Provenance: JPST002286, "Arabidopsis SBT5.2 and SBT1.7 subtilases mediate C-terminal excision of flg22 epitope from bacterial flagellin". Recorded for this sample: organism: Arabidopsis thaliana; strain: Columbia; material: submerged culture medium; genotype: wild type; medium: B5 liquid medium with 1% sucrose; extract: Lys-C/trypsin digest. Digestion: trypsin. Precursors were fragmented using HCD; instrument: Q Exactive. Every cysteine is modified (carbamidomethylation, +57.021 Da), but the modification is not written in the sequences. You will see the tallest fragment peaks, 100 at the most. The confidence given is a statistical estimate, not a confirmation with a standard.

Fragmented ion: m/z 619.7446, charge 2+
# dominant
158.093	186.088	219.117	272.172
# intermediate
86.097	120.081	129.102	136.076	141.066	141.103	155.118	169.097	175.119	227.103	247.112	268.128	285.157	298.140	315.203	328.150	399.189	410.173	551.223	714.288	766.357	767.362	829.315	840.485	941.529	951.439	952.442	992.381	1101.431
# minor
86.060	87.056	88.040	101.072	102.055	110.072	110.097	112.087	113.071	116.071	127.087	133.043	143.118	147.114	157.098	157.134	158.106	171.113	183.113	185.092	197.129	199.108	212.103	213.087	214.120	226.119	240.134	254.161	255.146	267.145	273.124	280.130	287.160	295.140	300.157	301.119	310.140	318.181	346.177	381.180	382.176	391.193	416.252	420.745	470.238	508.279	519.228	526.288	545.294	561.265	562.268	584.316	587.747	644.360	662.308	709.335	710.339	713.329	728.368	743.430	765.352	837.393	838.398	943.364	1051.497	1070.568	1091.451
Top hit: M[Oxidation]VYDYCTDR (firm, 99%)
Mods: oxidation on M1
Explained intensity: 28%
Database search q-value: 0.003
Peptide ends: one end was not made by the enzyme
Order not fixed by the main ion series: T7-D8
Identified fragments:
m/z 88.040: Imm-D
m/z 112.087: Imm-R-NH3
m/z 133.043: Imm-C(cam)
m/z 136.076: Imm-Y
m/z 158.093: y1-NH3
m/z 175.119: y1
m/z 183.113: b2-CH4SO
m/z 219.117: a2
m/z 247.112: b2
m/z 273.124: y2-NH3
m/z 346.177: b3-CH4SO
m/z 382.176: a3
m/z 391.193: y3
m/z 410.173: b3
m/z 551.223: y4
m/z 587.747: prec-CH4SO++
m/z 714.288: y5
m/z 829.315: y6
m/z 992.381: y7
m/z 1091.451: y8